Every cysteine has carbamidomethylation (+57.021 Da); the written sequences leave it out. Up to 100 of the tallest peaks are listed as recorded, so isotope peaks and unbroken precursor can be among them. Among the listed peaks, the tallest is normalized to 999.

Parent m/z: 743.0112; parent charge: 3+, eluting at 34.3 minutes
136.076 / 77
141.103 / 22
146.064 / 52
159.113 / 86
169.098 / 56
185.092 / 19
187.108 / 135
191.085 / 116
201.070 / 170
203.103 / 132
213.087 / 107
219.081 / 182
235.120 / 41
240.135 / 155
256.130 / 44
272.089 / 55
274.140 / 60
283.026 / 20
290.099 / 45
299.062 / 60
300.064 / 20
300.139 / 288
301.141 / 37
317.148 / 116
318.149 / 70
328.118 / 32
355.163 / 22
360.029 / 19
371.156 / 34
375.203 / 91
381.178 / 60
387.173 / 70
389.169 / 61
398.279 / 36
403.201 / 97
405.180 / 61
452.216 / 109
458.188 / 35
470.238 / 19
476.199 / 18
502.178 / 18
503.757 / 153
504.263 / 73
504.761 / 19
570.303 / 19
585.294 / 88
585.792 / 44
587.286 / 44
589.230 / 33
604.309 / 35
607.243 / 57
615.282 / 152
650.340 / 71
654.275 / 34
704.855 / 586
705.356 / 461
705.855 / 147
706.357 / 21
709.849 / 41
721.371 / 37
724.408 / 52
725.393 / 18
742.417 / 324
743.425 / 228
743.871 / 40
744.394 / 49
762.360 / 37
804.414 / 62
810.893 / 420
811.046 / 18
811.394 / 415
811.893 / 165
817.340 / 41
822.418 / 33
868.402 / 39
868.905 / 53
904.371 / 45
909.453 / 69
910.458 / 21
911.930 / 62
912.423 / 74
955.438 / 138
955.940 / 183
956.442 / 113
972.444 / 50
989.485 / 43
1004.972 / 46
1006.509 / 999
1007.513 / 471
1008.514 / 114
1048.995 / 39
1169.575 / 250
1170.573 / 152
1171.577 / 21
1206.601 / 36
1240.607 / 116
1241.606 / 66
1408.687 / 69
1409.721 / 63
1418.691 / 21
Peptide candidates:
* MSVSSDPDPAAYPSTAGRPHPS	firm
Theoretical neutral mass: 2226.0011 Da | Mass error: +4.8 ppm | Explained intensity: 83% | Backbone bonds with an ion: 15 of 21 | From protein: C-Jun-amino-terminal kinase-interacting protein 1 (MAPK8IP1, Q9UQF2) | Order not shown by the fragments: M1-S2, P9-A10, G17-H20, P21-S22
Peak labels:
mz,ion
203.103,y2 +PS
650.340,y6
721.371,y7 +A
822.418,y8 +T
909.453,y9 +S
1006.509,y10 +P
503.757,y10^2+
1169.575,y11 +Y
585.294,y11^2+
1240.607,y12 +A
1408.687,y14 +PA
704.855,y14^2+
762.360,y15^2+ +D
810.893,y16^2+ +P
868.402,y17^2+ +D
911.930,y18^2+ +S
955.438,y19^2+ +S
1004.972,y20^2+ +V
219.081,b2 +MS
405.180,b4 +VS
607.243,b6 +SD
185.092,y2-H2O
804.414,y8-H2O
403.201,y8-NH3^2+
989.485,y10-NH3
201.070,b2-H2O
300.139,b3-H2O
387.173,b4-H2O
589.230,b6-H2O
191.085,a2
141.103,internal PA-CO
159.113,internal SV-CO
169.098,internal PA
187.108,internal SV
213.087,internal DP
235.120,internal PH
240.135,internal PAA
256.130,internal SVS-H2O
272.089,internal SSD-H2O
274.140,internal SVS
290.099,internal SSD
317.148,internal STAG
355.163,internal DPAA
381.178,internal PDPA
389.169,internal VSSD
452.216,internal PDPAA
570.303,internal PSTAGR
587.286,internal PAAYPS
615.282,internal PDPAAY
136.076,immonium Y
301.141,b3-H2O 13C
504.263,y10^2+ 13C
504.761,y10^2+ 13C2
585.792,y11^2+ 13C
705.356,y14^2+ 13C
705.855,y14^2+ 13C2
706.357,y14^2+ 13C3
811.394,y16^2+ 13C
811.893,y16^2+ 13C2
868.905,y17^2+ 13C
910.458,y9 13C
955.940,y19^2+ 13C
956.442,y19^2+ 13C2
1007.513,y10 13C
1008.514,y10 13C2
1170.573,y11 13C
1171.577,y11 13C2
1241.606,y12 13C

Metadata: Organism: Homo sapiens. The fragments were produced by HCD.